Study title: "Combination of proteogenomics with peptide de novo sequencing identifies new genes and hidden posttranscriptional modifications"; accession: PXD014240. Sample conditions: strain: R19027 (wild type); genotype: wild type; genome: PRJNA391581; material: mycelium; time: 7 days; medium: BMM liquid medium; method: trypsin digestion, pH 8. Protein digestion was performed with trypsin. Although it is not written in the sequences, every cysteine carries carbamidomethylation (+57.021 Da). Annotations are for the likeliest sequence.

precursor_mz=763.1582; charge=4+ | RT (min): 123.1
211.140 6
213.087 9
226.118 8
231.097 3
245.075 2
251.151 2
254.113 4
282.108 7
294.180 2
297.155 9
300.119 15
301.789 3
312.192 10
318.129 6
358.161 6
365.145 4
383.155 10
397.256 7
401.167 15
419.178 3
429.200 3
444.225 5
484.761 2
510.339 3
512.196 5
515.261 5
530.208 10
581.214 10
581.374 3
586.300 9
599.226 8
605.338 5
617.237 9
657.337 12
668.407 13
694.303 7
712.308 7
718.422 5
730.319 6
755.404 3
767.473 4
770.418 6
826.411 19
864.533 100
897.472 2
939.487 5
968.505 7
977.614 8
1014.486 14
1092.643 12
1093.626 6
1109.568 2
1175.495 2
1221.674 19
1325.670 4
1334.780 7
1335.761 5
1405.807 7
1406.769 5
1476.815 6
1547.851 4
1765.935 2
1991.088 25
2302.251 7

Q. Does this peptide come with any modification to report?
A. Yes, specifically acetylation on the N-terminus.

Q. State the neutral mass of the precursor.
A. 3048.604 Da, from (m/z − 1.00728) × 4.

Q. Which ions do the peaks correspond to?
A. 213.09 b2-H2O | 226.12 int. PQ | 231.10 b2 | 245.08 int. ED | 251.15 int. LH | 294.18 int. PIT-H2O | 297.16 int. PQA | 300.12 b3-H2O | 312.19 int. PIT | 318.13 b3 | 358.16 int. LED | 397.26 y3 | 401.17 b4-H2O | 419.18 b4 | 429.20 int. ALED | 444.23 int. PQAF | 510.34 y4 | 515.26 int. PQAFA | 530.21 b5-H2O | 581.37 y5 | 586.30 int. PQAFAA | 605.34 int. PVSALH | 617.24 b6-H2O | 668.41 y6 | 730.32 b7-H2O | 767.47 y7 | 864.53 y8 | 977.61 y9 | 1092.64 y10 | 1221.67 y11 | 1334.78 y12 | 1405.81 y13 | 1476.82 y14 | 1547.85 y15 | 1991.09 y19 | 2302.25 y22

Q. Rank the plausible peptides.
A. {"[Acetyl]-STSTESLPITPQAFAAALEDLPVSALHLK": "99%"}

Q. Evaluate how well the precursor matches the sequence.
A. The computed m/z is 763.1578; the error is therefore +0.6 ppm.

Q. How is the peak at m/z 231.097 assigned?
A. The ion b2 gives the peak at m/z 231.097; it corresponds to the first 2 residues (ST), charge 1+.